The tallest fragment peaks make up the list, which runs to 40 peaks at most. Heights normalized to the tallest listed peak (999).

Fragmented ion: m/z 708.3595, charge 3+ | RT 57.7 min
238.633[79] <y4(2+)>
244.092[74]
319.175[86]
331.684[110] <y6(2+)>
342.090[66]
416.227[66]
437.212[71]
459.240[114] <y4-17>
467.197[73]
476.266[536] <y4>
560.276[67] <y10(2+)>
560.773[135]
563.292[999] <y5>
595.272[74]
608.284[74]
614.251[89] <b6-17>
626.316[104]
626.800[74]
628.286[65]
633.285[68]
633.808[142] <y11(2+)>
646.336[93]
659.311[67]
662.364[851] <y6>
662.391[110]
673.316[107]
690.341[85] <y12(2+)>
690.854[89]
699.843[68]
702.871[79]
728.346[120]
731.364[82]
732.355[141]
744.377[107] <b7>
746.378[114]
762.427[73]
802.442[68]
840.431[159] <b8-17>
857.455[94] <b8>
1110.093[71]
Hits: {"GVMTNQIIFNN[+0.9840]EVVSPGFR": "45%", "GVMTNQIIFN[+0.9840]NEVVSPGFR": "40%"}
The doubt is over which residue is modified.
Protein match: Gastric mucin (MUC5AC, O97867) | Position in protein: 355-373 | Taxon: Sus scrofa

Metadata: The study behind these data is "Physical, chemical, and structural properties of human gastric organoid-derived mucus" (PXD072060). The study's record names Homo sapiens and Sus scrofa domesticus. Proteins were cut into peptides with trypsin. Instrument of acquisition: Bruker Daltonics timsTOF series.